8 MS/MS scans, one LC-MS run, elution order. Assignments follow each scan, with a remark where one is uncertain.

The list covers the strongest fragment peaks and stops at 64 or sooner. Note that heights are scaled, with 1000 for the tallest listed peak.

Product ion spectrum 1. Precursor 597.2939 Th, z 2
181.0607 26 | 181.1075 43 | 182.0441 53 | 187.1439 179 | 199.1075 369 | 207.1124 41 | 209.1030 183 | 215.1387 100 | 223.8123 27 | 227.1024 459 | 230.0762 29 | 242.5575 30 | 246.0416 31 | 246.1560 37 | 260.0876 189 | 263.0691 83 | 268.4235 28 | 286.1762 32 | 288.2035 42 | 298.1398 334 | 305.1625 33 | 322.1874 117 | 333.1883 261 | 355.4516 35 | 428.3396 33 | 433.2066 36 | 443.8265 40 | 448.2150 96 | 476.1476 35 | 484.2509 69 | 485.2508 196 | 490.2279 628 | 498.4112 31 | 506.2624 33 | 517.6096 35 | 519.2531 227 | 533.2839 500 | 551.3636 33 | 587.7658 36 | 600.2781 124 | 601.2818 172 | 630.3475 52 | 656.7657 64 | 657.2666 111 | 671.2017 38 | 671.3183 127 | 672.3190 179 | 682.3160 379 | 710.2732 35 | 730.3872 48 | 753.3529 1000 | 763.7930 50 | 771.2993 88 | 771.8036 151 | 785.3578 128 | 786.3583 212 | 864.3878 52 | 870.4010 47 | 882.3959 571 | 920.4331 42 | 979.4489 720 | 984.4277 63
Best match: LTPEAYADSAR
P(correct): 0.99
Molecular formula: C51H80N14O19; Precursor mass error: +0.7 ppm; From protein: SpoU rRNA methylase family protein (CT1255, Q8KD02)
Peak assignments: y2 246.1560; y3 333.1883; y4 448.2150; y5 519.2531; y6 682.3160; y7 753.3529; y8 882.3959; y9 979.4489; y9^2+ 490.2279; b2 215.1387; y8-H2O 864.3878; a2 187.1439; internal TP 199.1075; internal PE 227.1024; internal PEA 298.1398
Probably co-isolated: SGDM(+15.99)NADYFR, charge 2, m/z 596.24; its peaks: b3 260.0876; y2 322.1874; y3 485.2508; y4 600.2781; y5 671.3183; y6 785.3578

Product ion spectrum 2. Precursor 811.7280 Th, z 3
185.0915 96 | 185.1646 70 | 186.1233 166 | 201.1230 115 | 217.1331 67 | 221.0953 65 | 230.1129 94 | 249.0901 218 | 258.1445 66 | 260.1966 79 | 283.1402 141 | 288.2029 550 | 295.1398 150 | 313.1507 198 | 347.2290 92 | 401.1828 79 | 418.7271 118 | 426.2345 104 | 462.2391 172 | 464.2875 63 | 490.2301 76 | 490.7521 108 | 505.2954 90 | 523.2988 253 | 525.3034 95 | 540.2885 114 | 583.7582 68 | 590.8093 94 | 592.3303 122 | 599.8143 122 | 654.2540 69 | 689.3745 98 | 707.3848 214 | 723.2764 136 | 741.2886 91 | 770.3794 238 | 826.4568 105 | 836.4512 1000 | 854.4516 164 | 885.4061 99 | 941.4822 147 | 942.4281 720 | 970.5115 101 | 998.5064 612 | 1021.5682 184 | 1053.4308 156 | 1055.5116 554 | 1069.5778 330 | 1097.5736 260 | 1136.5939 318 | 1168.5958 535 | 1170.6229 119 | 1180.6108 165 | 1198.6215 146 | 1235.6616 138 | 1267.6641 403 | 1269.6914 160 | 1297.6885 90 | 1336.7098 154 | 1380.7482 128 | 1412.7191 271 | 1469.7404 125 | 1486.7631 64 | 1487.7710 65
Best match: M(+15.99)TGANYSPSQIVIIGDTEHDIR
P(correct): 0.99
Molecular formula: C103H165N29O37S; Precursor mass error: -0.8 ppm; From protein: Hydrolase, haloacid dehalogenase-like family (CT1708, Q8KBS5)
Peak assignments: y2 288.2029; y4 540.2885; y6 770.3794; y7 885.4061; y8 942.4281; y9 1055.5116; y10 1168.5958; y11 1267.6641; y12 1380.7482; b2 249.0901; b6 654.2540; b7 741.2886; b10 1053.4308; b2-CH4SO 185.0915; b4-CH4SO 313.1507; b7-H2O 723.2764; a2 221.0953; internal TGA 230.1129; internal PSQI 426.2345; internal PSQIV 525.3034

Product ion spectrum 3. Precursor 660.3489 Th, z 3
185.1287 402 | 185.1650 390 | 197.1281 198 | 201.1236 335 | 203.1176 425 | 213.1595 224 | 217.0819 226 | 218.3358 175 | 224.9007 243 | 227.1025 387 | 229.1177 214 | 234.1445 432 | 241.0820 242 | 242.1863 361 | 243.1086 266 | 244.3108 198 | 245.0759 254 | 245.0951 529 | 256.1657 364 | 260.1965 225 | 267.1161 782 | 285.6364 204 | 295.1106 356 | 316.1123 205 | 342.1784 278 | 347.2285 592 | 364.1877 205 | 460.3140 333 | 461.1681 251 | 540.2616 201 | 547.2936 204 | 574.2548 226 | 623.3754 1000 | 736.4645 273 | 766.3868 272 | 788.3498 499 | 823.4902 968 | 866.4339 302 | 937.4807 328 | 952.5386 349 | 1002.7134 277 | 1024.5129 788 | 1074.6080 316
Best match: AVVNQLSADEESLYLSLK
P(correct): 0.90
Molecular formula: C87H143N21O31; Precursor mass error: -0.5 ppm; From protein: FusA/NodT family protein (CT0376, Q8KFF1)
Peak assignments: y2 260.1965; y3 347.2285; y4 460.3140; y5 623.3754; y6 736.4645; y7 823.4902; y8 952.5386; a3 242.1863; internal ADE 316.1123; internal VNQ 342.1784; internal SLY 364.1877

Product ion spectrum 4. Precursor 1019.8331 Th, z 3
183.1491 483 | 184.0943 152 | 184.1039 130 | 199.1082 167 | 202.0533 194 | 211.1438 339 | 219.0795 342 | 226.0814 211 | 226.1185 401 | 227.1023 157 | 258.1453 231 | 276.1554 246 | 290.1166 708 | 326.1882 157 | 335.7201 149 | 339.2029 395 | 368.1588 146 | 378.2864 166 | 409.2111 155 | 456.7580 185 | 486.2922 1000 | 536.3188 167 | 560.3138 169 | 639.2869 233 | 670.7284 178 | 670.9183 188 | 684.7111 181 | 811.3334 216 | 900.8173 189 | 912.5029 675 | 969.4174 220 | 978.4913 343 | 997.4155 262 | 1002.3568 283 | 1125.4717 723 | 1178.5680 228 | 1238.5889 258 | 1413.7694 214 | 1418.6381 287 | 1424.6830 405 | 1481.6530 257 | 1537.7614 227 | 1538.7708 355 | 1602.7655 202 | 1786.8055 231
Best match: (-17.03)-QYLNHDGWQIENYPLQYPESLPIEK
P(correct): 0.90
Molecular formula: C142H201N33O43; Precursor mass error: +7.1 ppm; From protein: Glycogen phosphorylase family protein (CT1596, Q8KC30)
Peak assignments: y2 276.1554; y4 486.2922; y8 912.5029; y8^2+ 456.7580; y12 1413.7694; b5 639.2869; b7 811.3334; b8 997.4155; b9 1125.4717; b12 1481.6530; y2-H2O 258.1453; a8 969.4174; internal PLQ 339.2029

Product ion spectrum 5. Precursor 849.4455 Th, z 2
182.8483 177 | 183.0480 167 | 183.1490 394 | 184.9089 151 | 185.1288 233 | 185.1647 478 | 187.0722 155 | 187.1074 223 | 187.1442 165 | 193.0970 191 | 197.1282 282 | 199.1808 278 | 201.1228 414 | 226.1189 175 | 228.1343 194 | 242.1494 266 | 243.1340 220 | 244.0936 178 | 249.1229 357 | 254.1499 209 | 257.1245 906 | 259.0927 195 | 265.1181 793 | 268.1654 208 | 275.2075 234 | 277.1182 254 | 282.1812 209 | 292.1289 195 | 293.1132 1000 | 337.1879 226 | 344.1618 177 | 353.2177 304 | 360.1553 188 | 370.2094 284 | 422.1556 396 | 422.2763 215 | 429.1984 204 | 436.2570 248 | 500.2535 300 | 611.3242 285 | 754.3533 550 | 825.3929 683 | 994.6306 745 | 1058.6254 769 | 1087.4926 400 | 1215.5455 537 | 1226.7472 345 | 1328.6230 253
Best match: YEEFAPALAM(+15.99)LLSVK
P(correct): 0.60
Peak assignments: y10 1058.6254; b2 293.1132; b3 422.1556; y10-CH4SO 994.6306; a2 265.1181

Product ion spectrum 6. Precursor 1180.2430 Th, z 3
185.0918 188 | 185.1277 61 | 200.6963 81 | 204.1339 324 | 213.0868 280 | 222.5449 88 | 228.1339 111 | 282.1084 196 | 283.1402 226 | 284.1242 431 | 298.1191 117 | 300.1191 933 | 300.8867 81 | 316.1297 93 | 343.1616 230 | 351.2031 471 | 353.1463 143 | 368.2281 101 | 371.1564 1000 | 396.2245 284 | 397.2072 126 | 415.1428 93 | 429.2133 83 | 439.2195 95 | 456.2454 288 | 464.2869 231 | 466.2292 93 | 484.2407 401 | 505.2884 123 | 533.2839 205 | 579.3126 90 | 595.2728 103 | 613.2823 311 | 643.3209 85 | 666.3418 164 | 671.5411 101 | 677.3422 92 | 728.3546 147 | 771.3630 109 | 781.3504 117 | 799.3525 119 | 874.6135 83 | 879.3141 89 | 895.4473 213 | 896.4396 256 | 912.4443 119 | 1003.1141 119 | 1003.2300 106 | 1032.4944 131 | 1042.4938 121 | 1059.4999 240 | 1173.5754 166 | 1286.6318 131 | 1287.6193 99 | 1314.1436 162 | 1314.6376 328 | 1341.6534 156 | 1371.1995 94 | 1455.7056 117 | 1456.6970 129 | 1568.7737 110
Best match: SPDAIEWIPANLHSGFAFGELNLYTESDIFGK
P(correct): 0.90
Molecular formula: C164H236N38O50; Precursor mass error: -0.6 ppm; From protein: Transcription-repair-coupling factor (mfd, Q8KEN4)
Peak assignments: y2 204.1339; y3 351.2031; y4 464.2869; y5 579.3126; y6 666.3418; y8 896.4396; y9 1059.4999; y11 1286.6318; y24^2+ 1314.1436; b2 185.0918; b3 300.1191; b4 371.1564; b5 484.2407; b6 613.2823; b8 912.4443; b3-H2O 282.1084; b4-H2O 353.1463; b5-H2O 466.2292; b6-H2O 595.2728; b7-H2O 781.3504; a4 343.1616; a5 456.2454; internal AI 185.1277; internal PD 213.0868; internal NL 228.1339; internal PAN 283.1402; internal PDA 284.1242; internal EW-H2O 298.1191; internal EW 316.1297; internal IPAN 396.2245; internal PDAI 397.2072; internal IEW 429.2133; internal PANLH 533.2839; y24^2+ iso1 1314.6376

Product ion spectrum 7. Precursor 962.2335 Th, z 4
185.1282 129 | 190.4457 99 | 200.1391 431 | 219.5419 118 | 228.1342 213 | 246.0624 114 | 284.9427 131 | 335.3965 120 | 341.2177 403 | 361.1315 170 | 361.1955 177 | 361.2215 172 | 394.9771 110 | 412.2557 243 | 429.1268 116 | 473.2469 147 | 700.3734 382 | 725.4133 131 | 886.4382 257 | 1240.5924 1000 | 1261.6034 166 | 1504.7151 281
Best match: NILAVLDVPTMAQPEAFIQFRDDLFDADGGIGPGSR
P(correct): 0.90
Molecular formula: C171H265N45O54S; Precursor mass error: -1.2 ppm; From protein: NADPH-dependent FMN reductase-like domain-containing protein (CT1462, Q8KCF9)
Peak assignments: y5 473.2469; y8 700.3734; y10 886.4382; y23^2+ 1240.5924; y28^2+ 1504.7151; b2 228.1342; b3 341.2177; b4 412.2557; a2 200.1391; internal LA 185.1282

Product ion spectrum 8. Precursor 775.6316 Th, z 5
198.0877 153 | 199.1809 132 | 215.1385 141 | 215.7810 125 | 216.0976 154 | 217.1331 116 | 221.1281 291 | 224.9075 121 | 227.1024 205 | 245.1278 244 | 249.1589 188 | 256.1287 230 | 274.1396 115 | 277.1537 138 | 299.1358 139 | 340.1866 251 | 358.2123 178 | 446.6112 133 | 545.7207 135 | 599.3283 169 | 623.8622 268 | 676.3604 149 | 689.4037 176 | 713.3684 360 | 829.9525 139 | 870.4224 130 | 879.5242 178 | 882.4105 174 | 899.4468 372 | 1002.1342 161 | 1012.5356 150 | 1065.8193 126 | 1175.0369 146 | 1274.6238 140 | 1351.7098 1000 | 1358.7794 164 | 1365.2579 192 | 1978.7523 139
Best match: TATFALTNTLLPFLLKLNAHQTIPEILWNSHSLR
P(correct): 0.60
Peak assignments: y5 599.3283; y6 713.3684; y7 899.4468; y8 1012.5356; y11 1351.7098; y11^2+ 676.3604; b3 274.1396; y3-NH3 358.2123; b3-H2O 256.1287; internal IPE 340.1866

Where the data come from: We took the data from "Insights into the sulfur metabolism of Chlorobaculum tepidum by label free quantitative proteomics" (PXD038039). This sample is of Chlorobaculum tepidum TLS origin. Experimental condition: material: whole cell lysate; time: 40 hours post incubation. Digestion of the proteins employed trypsin. Acquired with HCD fragmentation.